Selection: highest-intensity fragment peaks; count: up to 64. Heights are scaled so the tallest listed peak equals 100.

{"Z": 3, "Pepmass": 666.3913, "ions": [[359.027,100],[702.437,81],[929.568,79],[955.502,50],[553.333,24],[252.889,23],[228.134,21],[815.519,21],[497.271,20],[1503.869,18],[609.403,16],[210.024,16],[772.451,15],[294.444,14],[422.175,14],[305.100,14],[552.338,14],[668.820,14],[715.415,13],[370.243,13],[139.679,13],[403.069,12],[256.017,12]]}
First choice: LKQDLEEVINLTLDLLK
Probability correct: 90%
PTMs: none
Precursor mass error: +3.2 ppm
Explained intensity: 40%
Organism: Nematostella vectensis
Measured neutral mass: 1996.152 Da
Stretches of unproven order: L1-Q3, D4-V8, T12-K17
Peak labels: 370.243 [b3] | 702.437 [y6] | 815.519 [y7] | 929.568 [y8] | 955.502 [b8]

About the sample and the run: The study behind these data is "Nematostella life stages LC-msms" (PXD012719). Sample species: Nematostella vectensis. Digestion: trypsin. Run on Q Exactive. Fragment m/z values are singly charged equivalents where a charge could be assigned, and as recorded otherwise.